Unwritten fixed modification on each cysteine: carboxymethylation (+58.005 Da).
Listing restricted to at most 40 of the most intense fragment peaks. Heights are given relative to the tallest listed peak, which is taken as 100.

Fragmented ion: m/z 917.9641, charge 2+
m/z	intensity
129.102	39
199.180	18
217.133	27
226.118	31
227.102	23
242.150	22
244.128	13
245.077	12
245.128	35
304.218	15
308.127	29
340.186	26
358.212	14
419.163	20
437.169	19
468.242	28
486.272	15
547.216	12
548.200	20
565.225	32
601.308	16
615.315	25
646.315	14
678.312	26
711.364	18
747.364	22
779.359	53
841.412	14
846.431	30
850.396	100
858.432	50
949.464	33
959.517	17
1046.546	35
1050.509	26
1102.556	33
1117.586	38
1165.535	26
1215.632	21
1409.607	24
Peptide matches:
#1 LLDDNFASIVTGVEEGR	fairly high
Calculated mass: 1833.9109 Da; Explained intensity: 16%; Cleavages seen: 6 of 16; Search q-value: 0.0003; Measured neutral mass: 1833.914 Da; Order not shown by the fragments: L1-F6, G12-R17
Peak annotations:
129.102	39	unknown
199.180	18	a2
217.133	27	unknown
226.118	31	unknown
227.102	23	unknown
242.150	22	unknown
244.128	13	unknown
245.077	12	unknown
245.128	35	unknown
304.218	15	unknown
308.127	29	unknown
340.186	26	unknown
358.212	14	unknown
419.163	20	unknown
437.169	19	unknown
468.242	28	unknown
486.272	15	unknown
547.216	12	unknown
548.200	20	unknown
565.225	32	unknown
601.308	16	unknown
615.315	25	unknown
646.315	14	y6
678.312	26	unknown
711.364	18	unknown
747.364	22	y7
779.359	53	unknown
841.412	14	unknown
846.431	30	y8
850.396	100	unknown
858.432	50	unknown
949.464	33	unknown
959.517	17	y9
1046.546	35	y10
1050.509	26	unknown
1102.556	33	unknown
1117.586	38	y11
1165.535	26	unknown
1215.632	21	unknown
1409.607	24	unknown

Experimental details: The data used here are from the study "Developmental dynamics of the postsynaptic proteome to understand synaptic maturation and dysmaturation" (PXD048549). Species listed for the study: Callithrix jacchus and Mus musculus. Experimental condition: health: normal; time: adult; extract: postsynaptic density fraction. Digestion enzyme: trypsin. The instrument was Q Exactive HF-X, and the fragmentation method was HCD.